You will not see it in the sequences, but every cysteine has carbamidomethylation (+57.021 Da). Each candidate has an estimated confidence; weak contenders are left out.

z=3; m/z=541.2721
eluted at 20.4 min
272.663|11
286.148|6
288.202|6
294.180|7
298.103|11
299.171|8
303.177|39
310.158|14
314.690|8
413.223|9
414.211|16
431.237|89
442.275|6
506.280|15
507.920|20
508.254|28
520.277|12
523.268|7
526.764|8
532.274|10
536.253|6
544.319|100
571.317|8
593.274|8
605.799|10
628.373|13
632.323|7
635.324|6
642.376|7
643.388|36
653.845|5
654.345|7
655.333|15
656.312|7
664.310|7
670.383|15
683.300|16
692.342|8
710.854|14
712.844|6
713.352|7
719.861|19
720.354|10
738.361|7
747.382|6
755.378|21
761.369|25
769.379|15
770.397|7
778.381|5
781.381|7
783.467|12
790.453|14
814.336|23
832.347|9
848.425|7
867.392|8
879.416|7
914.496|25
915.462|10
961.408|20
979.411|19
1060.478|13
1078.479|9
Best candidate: EGEAGKEMFVIQAGR
Chance of being right: 90%
Theoretical neutral mass: 1620.7930 Da | Precursor error: +0.9 ppm | Matched intensity: 50% | Bonds covered: 6 of 14 | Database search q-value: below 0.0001 | Order not shown by the fragments: E1-E3, A4-M8, A13-R15
Fragment matches: 272.663 = y5^2, 286.148 = y3-NH3, 298.103 = b3-H2O, 303.177 = y3, 413.223 = y4-H2O, 414.211 = y4-NH3, 431.237 = y4, 536.253 = internal KEMF, 544.319 = y5, 643.388 = y6, 653.845 = y12^2, 654.345 = y12^2 isotope, 683.300 = b7-H2O, 738.361 = y14-NH3^2, 790.453 = y7, 814.336 = b8-H2O, 832.347 = b8, 961.408 = b9-H2O, 979.411 = b9, 1060.478 = b10-H2O, 1078.479 = b10

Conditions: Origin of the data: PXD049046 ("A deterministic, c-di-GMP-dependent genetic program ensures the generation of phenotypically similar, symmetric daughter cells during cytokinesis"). The sample was sourced from Myxococcus xanthus. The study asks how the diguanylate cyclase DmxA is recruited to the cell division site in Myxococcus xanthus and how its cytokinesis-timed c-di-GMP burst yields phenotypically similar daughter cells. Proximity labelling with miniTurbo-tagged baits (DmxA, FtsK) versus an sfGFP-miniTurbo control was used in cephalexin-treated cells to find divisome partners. Sample details: material: cells; treatment: biotin 100 µM and cephalexin 35 µg/ml; time: 4 h; medium: 1% CTT liquid medium; extract: streptavidin enrichment of biotinylated proteins, on-bead tryptic digest. The enzyme used for digestion was trypsin. Fragmentation: HCD; instrument: Orbitrap Exploris 480.